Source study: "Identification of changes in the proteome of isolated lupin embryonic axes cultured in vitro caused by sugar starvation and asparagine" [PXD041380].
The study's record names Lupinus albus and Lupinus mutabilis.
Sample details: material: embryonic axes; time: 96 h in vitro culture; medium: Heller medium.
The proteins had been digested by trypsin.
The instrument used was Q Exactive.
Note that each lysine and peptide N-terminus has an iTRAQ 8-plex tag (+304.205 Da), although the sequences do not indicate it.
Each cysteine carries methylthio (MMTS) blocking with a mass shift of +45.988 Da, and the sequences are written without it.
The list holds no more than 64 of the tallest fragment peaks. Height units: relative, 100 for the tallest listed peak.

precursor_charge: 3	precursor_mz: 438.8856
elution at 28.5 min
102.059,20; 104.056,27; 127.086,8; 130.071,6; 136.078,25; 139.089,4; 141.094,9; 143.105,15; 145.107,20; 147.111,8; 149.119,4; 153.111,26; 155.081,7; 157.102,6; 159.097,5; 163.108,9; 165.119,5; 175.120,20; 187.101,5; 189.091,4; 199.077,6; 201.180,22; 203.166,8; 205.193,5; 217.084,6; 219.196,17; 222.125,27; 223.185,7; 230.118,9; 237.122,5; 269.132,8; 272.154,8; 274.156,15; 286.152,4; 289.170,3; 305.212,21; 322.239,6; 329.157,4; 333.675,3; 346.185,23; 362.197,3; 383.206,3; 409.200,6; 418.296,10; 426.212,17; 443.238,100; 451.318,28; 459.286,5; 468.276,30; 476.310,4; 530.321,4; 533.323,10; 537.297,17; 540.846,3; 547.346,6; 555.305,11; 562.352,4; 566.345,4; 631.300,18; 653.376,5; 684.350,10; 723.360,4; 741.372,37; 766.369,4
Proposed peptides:
#1 YSEGMPGNR	0.99
Modifications: only the fixed ones
Molecular formula: C48[13C]7H87N16[15N]O18S
Explained intensity: 52%
Backbone bonds with an ion: 7 of 8
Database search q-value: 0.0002
Interpreted peaks: 104.06 = imm(M), 127.09 = internal-PG-CO, 136.08 = imm(Y), 155.08 = internal-PG, 175.12 = y1, 217.08 = internal-SE, 222.13 = y4++, 305.21 = whole tag, 329.16 = y3-NH3, 346.19 = y3, 426.21 = y4-NH3, 443.24 = y4, 468.28 = b1, 537.30 = b2-H2O, 555.31 = b2, 631.30 = y6, 684.35 = b3, 723.36 = b4-H2O, 741.37 = b4